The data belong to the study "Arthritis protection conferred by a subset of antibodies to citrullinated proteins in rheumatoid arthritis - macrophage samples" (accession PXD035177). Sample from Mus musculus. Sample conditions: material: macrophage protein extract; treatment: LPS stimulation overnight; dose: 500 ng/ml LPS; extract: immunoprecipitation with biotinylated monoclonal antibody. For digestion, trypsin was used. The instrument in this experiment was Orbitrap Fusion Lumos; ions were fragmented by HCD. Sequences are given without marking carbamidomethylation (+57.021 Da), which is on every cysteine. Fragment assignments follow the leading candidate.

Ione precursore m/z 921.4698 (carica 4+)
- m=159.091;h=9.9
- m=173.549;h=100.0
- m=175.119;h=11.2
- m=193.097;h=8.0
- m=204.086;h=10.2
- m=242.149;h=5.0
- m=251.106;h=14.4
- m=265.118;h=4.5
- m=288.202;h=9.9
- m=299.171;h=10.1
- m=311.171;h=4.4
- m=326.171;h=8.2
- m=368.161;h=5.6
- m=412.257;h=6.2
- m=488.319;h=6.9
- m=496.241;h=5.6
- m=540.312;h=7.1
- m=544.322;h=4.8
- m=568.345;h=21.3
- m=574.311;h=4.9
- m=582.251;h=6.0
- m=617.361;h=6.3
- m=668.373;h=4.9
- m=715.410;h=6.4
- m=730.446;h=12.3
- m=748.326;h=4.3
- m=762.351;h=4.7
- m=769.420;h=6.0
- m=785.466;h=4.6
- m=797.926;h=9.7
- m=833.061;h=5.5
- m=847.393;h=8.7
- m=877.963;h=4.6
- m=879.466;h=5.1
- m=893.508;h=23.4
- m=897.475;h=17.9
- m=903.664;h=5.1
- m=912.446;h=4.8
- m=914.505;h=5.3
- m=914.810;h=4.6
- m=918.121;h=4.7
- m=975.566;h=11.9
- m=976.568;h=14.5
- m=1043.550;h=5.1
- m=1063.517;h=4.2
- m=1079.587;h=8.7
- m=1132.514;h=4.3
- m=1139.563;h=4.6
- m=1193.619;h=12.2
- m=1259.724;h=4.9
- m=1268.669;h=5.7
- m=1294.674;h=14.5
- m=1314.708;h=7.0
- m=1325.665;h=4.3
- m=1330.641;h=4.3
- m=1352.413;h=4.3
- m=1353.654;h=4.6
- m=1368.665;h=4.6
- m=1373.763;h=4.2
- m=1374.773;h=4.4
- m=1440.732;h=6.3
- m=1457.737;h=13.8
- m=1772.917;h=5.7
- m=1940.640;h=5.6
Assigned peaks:
175.119	y1 +R
288.202	y2 +L
488.319	y4 +SL
617.361	y5 +E
730.446	y6 +L
893.508	y7 +Y
1079.587	y8 +W
1193.619	y9 +N
1294.674	y10 +T
1457.737	y11 +Y
1772.917	y14 +TTL
299.171	b3 +NAL
412.257	b4 +L
540.312	b5 +Q
668.373	b6 +Q
769.420	b7 +T
897.475	b8 +Q
877.963	y14-H2O²⁺
879.466	b8-H2O
326.171	internal PLD
159.091	imm. W
First choice: NALLQQTQPLDSSGEQTVTTLYTNWYLESLLR (secure)
Mods: none | Chemical formula: C163H256N42O55 | Monoisotopic mass: 3681.8526 Da | Explained intensity: 36% | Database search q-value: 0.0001 | Source protein: Nck-associated protein 1-like (Nckap1l, Q8K1X4) | Location: 768-799 | Protein's organism: Mus musculus